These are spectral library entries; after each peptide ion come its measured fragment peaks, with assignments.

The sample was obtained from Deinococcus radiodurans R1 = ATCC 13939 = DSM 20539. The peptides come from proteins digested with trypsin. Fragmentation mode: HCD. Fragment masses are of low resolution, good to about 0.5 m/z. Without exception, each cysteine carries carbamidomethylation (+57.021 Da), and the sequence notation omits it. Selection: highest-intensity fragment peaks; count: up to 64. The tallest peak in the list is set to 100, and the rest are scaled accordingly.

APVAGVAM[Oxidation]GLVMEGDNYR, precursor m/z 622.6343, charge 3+
157.2 40
175.1 27
185.2 43
186.3 18
204.1 12
228.1 48
229.2 30
244.2 17
257.1 21
299.2 14
313.3 24
316.1 13
324.3 12
325.3 12
339.0 14
353.3 31
357.3 43
359.3 13
386.1 14 b9++
396.4 20 b5
428.3 14
439.2 15
452.4 36 y3
486.3 16
495.5 16 b6
566.3 21
567.3 21 y4
573.0 21
604.4 19
605.4 28
613.6 24
614.3 16
625.3 17
642.4 13
644.3 13
649.5 18
650.4 21 b14++
676.5 22
687.6 32
699.4 17
705.7 45
713.8 13
750.5 14
753.4 82 y6
754.6 13 y6 M+1
756.3 15
760.4 12
770.6 74 b9
771.6 21 b9 M+1
816.5 12
819.9 12
875.7 20
883.7 51 b10
884.6 100 y7
885.6 47 y7 M+1
886.5 16
902.7 27
903.7 72
904.6 46
917.6 16
982.7 53 b11
983.6 67 y8
984.6 31 y8 M+1
988.7 16
How sure: 98%